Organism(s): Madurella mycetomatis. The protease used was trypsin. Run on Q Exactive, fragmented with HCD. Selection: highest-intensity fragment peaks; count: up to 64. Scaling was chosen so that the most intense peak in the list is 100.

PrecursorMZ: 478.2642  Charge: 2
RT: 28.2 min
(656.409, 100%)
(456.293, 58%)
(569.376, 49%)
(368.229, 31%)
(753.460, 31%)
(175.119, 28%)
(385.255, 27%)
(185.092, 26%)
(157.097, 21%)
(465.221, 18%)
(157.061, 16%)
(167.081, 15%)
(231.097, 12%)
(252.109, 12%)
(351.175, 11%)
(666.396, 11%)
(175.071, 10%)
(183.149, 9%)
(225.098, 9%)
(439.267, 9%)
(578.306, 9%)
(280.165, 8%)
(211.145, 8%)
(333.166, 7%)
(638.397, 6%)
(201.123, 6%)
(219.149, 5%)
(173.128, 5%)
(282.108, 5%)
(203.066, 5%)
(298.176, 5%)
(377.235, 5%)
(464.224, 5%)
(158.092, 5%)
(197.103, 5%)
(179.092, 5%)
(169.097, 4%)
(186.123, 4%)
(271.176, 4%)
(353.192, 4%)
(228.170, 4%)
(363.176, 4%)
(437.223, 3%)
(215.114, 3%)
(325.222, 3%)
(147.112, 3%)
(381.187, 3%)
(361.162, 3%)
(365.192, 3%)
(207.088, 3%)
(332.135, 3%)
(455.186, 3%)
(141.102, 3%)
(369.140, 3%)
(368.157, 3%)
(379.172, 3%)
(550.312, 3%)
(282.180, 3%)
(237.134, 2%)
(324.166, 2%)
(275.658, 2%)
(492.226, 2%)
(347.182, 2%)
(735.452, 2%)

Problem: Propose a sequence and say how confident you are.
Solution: SDPSIAPLR
Confidence in the match: 99%
Next best: none

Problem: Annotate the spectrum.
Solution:
* 141.102 = internal-AP-CO
* 157.097 = internal-PS-CO
* 158.092 = y(1)-NH3
* 167.081 = internal-PS-H2O
* 169.097 = internal-AP
* 173.128 = internal-SI-CO
* 175.071 = a(2)
* 175.119 = y(1)
* 183.149 = internal-PL-CO
* 185.092 = internal-PS
* 201.123 = internal-SI
* 203.066 = b(2)
* 211.145 = internal-PL
* 271.176 = y(2)-NH3
* 280.165 = internal-PSI-H2O
* 282.108 = b(3)-H2O
* 282.180 = internal-IAP
* 298.176 = internal-PSI
* 368.229 = y(3)-NH3
* 369.140 = b(4)-H2O
* 377.235 = y(7)^2
* 385.255 = y(3)
* 439.267 = y(4)-NH3
* 456.293 = y(4)
* 569.376 = y(5)
* 638.397 = y(6)-H2O
* 656.409 = y(6)
* 735.452 = y(7)-H2O
* 753.460 = y(7)

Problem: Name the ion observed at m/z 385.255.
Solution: The peak at m/z 385.255 is y(3): the last 3 residues (PLR), charge 1+.

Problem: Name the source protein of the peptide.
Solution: Fatty acid synthase subunit alpha (MMYC01_208575, A0A175W1B6), residues 1485 to 1493.

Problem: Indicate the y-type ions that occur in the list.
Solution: y1, y3, y4, y5, y6 and y7.

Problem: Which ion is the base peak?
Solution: m/z 656.409 is due to y(6), that is, the last 6 residues (SIAPLR), charge 1+.